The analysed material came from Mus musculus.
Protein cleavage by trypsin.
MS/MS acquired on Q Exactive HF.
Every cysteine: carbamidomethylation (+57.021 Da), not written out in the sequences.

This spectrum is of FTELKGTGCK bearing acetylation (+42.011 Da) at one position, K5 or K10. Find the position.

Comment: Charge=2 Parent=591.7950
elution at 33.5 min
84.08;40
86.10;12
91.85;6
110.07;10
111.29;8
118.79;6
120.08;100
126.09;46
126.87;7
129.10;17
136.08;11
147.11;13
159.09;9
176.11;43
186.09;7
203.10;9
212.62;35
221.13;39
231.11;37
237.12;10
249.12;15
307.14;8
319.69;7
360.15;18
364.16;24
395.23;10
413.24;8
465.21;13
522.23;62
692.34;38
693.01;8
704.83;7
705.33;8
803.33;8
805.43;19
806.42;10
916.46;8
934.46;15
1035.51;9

The position is K5, as in FTELK[Acetyl]GTGCK. The fragment evidence, y1 at 147.11, y3 at 364.16 and y5 at 522.23, agrees with K5 but not with K10.

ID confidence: confident, 99%
Annotation: 147.11 = y1 | 307.14 = y2 | 364.16 = y3 | 465.21 = y4 | 522.23 = y5 | 692.34 = y6 | 805.43 = y7 | 934.46 = y8 | 1035.51 = y9 | 249.12 = b2 | 129.10 = y1-H2O | 231.11 = b2-H2O | 360.15 = b3-H2O | 221.13 = a2 | 84.08 = imm K-NH3 | 86.10 = imm L/I | 120.08 = imm F | 126.09 = imm K(ac)-NH3